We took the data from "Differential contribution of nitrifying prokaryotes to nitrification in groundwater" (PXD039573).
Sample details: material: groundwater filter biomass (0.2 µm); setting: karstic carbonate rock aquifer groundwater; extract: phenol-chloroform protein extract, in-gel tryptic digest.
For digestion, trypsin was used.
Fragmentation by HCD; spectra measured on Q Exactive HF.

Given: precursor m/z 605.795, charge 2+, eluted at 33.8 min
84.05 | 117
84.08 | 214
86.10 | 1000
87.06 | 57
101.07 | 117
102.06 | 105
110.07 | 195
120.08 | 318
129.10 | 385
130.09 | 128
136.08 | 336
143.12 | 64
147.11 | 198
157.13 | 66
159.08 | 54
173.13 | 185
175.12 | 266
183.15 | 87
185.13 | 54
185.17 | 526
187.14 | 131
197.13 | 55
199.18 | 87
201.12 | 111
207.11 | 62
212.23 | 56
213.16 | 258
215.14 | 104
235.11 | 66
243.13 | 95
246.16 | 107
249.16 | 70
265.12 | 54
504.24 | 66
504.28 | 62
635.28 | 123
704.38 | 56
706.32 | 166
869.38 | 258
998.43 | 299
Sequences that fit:
1) VLEYAMEEAR (prob. 0.99)
Modifications: none; Calculated monoisotopic mass: 1209.5700 Da; Matched intensity: 59%; Cleavages seen: 7 of 9; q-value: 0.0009; Order not shown by the fragments: V1-L2
Explained peaks: E-18 immonium = 84.05, L/I immonium = 86.10, E immonium = 102.06, Y immonium = 136.08, y1 = 175.12, a2 = 185.17, YA-28 internal = 207.11, b2 = 213.16, LE-28 internal = 215.14, YA internal = 235.11, LE internal = 243.13, y2 = 246.16, y4 = 504.24, y5 = 635.28, y6 = 706.32, y7 = 869.38, y8 = 998.43